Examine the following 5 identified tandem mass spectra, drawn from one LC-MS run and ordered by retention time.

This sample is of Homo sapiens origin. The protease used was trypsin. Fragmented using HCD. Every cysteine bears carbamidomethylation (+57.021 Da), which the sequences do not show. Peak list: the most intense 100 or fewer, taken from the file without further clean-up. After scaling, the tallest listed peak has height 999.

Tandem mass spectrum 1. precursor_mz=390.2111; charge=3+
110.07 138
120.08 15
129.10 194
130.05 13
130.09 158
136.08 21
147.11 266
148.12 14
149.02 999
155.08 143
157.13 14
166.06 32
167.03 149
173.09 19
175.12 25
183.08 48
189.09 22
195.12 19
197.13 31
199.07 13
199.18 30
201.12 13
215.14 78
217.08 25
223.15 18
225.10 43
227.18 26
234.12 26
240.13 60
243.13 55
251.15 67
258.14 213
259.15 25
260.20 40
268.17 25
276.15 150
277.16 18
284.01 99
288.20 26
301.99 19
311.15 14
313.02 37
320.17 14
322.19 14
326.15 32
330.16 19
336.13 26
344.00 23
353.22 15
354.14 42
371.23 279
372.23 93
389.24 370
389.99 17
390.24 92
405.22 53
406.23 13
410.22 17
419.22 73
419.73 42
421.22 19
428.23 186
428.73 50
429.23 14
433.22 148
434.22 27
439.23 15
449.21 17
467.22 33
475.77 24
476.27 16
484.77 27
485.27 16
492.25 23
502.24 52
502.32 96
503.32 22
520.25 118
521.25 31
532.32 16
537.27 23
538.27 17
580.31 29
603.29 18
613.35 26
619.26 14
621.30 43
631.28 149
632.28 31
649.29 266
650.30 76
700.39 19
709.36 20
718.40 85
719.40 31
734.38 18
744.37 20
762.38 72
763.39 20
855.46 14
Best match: EAIHSQ[+0.9840]LLEK
Match confidence: 0.99
Modified residues: deamidation on Q6 | Precursor mass error: -1.8 ppm | Protein match: Prefoldin subunit 1 (PFDN1, O60925)
Interpreted peaks: imm(H) 110.07, y1-H2O 129.10, y1-NH3 130.09, y1 147.11, y1 13C 148.12, a2 173.09, b2-H2O 183.08, int SQ[+0.9840]-CO 189.09, y3++ 195.12, int SQ[+0.9840]-H2O 199.07, int LL-CO 199.18, int Q[+0.9840]L-CO 215.14, int SQ[+0.9840] 217.08, int IH-CO 223.15, int HS 225.10, int LL 227.18, int Q[+0.9840]L 243.13, int IH 251.15, y2-H2O 258.14, y2-H2O 13C 259.15, y2 276.15, y2 13C 277.16, int AIH 322.19, int SQ[+0.9840]L 330.16, int HSQ[+0.9840]-H2O 336.13, int HSQ[+0.9840] 354.14, y3-H2O 371.23, y3-H2O 13C 372.23, y7-H2O++ 419.22, y7-H2O++ 13C 419.73, y7++ 428.23, y7++ 13C 428.73, y7++ 13C2 429.23, b4-H2O 433.22, b4-H2O 13C 434.22, int IHSQ[+0.9840] 467.22, y8-H2O++ 475.77, y8-H2O++ 13C 476.27, y8++ 484.77, y8++ 13C 485.27, y4 502.32, y4 13C 503.32, b5-H2O 520.25, b5-H2O 13C 521.25, y5-H2O 613.35, b6-H2O 649.29, b6-H2O 13C 650.30, y6-H2O 700.39, y6 718.40, y6 13C 719.40, b7-H2O 762.38, b7-H2O 13C 763.39, y7 855.46

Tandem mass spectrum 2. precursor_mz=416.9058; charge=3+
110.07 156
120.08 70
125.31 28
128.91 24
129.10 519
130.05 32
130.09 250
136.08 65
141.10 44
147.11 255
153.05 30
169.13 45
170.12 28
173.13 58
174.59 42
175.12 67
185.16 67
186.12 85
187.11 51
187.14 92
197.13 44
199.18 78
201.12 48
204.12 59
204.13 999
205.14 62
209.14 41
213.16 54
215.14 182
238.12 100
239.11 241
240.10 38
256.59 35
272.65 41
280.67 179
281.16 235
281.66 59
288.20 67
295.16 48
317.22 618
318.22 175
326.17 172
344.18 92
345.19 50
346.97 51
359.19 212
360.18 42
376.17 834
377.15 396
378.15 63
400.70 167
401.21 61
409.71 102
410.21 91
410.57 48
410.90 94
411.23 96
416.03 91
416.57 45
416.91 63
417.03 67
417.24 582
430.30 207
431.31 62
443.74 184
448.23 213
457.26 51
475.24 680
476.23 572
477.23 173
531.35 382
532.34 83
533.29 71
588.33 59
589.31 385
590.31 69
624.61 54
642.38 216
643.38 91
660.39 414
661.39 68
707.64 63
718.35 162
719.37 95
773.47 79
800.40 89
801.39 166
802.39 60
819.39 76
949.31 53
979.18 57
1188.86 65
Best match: [-17.0265]-QQHVIETLIGK
Match confidence: 0.90
Modified residues: cyclisation to pyroglutamate on the N-terminus | Precursor mass error: +6.5 ppm | Protein match: T-complex protein 1 subunit epsilon (CCT5, P48643)
Interpreted peaks: imm(H) 110.07, y1-H2O 129.10, y1-NH3 130.09, y1 147.11, int VI-CO 185.16, y2-H2O 186.12, y2-NH3 187.11, int TL-CO 187.14, int TL-H2O 197.13, y2 204.13, y2 13C 205.14, int VI 213.16, int TL 215.14, b2 240.10, y3 317.22, y3 13C 318.22, int IET-H2O 326.17, int IET 344.18, b3 377.15, p-H2O+++ 410.90, p-NH3+++ 411.23, y4 430.30, y4 13C 431.31, a4 448.23, b4 476.23, b4 13C 477.23, y5 531.35, b5 589.31, b5 13C 590.31, y6-H2O 642.38, y6-H2O 13C 643.38, y6 660.39, y6 13C 661.39, b6 718.35, y7 773.47, b7-H2O 801.39, b7-H2O 13C 802.39, b7 819.39

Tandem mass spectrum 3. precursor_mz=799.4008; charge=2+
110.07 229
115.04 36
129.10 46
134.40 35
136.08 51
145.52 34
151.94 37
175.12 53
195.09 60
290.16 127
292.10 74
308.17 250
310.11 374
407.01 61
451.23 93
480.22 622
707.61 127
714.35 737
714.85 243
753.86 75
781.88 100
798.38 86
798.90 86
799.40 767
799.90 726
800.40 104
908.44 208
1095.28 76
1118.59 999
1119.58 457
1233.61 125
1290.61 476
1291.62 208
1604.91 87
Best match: GLHGDPLLTQDFQ[+0.9840]R
Match confidence: 0.95
Modified residues: deamidation on Q13 | Precursor mass error: -1.6 ppm | Protein match: DDB1- and CUL4-associated factor 5 (DCAF5, Q96JK2)
Interpreted peaks: imm(H) 110.07, y1 175.12, int HG 195.09, b3-H2O 290.16, b3 308.17, int HGD 310.11, y3 451.23, b5 480.22, y12++ 714.35, y12++ 13C 714.85, y7 908.44, y9 1118.59, y10 1233.61

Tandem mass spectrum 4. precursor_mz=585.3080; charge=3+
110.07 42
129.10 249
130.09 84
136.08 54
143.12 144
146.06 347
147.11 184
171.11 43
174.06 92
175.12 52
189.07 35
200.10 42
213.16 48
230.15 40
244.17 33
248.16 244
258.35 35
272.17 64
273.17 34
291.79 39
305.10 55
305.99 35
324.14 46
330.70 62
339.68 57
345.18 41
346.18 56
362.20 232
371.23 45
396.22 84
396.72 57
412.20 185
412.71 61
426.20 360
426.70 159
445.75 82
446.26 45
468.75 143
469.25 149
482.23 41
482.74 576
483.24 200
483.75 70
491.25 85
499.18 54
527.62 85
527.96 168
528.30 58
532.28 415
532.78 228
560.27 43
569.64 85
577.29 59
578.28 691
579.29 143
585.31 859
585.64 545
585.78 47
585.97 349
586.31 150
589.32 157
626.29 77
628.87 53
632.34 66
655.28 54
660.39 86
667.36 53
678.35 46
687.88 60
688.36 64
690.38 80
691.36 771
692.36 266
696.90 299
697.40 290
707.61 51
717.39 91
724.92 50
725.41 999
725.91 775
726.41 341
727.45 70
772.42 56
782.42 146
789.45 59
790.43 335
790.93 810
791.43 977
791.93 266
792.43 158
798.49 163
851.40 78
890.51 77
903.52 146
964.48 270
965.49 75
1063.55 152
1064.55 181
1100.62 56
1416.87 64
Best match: [+43.0058]-MMGHRPVLVLSQNTK
Match confidence: 0.99
Modified residues: carbamylation on the N-terminus | Precursor mass error: -6.0 ppm | Protein match: T-complex protein 1 subunit gamma (CCT3, P49368)
Interpreted peaks: imm(H) 110.07, y1-H2O 129.10, y1-NH3 130.09, y1 147.11, y2-H2O 230.15, y2 248.16, y3-NH3 345.18, y3 362.20, y5-NH3 560.27, y5 577.29, p+++ 585.31, p+++ 13C 585.64, p+++ 13C2 585.97, p+++ 13C3 586.31, b10++ 589.32, b12-NH3++ 688.36, y6 690.38, y13++ 724.92, y7-NH3 772.42, y7 789.45, y14++ 790.43, b9 1064.55

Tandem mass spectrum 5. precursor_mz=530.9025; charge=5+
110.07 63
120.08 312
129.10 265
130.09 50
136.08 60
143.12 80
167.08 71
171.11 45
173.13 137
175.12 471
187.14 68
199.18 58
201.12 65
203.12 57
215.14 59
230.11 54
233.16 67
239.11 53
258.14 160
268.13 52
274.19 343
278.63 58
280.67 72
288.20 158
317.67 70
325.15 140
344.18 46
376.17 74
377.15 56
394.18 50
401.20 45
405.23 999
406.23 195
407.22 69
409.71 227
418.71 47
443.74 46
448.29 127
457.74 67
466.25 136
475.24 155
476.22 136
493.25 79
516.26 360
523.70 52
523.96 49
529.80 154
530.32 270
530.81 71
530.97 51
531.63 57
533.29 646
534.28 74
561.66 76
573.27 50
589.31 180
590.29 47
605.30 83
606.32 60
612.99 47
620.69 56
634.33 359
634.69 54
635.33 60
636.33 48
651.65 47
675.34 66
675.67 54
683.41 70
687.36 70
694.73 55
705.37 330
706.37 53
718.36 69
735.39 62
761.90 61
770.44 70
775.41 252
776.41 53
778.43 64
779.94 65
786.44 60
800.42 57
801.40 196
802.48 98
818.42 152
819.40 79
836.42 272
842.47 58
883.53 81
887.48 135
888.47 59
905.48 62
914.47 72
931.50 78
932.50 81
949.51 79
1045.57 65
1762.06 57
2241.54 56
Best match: QQHVIETLIGKKQQISLATQMVR isolated at M+1
Match confidence: 0.90
Modified residues: none | Protein match: T-complex protein 1 subunit epsilon (CCT5, P48643)
Interpreted peaks: imm(H) 110.07, int IG-CO 143.12, int IG 171.11, int IS-CO 173.13, y1 175.12, int TL-CO 187.14, int IS 201.12, y3++ 203.12, int TL 215.14, int TQ 230.11, b2-H2O 239.11, y2 274.19, y5++ 317.67, y6-H2O++ 344.18, b3-H2O 376.17, b3-NH3 377.15, b3 394.18, y3 405.23, y3 13C 406.23, b7-H2O++ 409.71, b7++ 418.71, b8-H2O++ 466.25, b4-H2O 475.24, b4-NH3 476.22, b4 493.25, y4-NH3 516.26, y4 533.29, b5-NH3 589.31, b5 606.32, y5 634.33, y5 13C 635.33, y5 13C2 636.33, y6-H2O 687.36, y6 705.37, y6 13C 706.37, b6-NH3 718.36, b6 735.39, b7-H2O 818.42, b7-NH3 819.40, b7 836.42, y15-NH3++ 842.47, y8-H2O 887.48, y8-NH3 888.47, y8 905.48, b8-H2O 931.50, b8-NH3 932.50, b8 949.51, b9-NH3 1045.57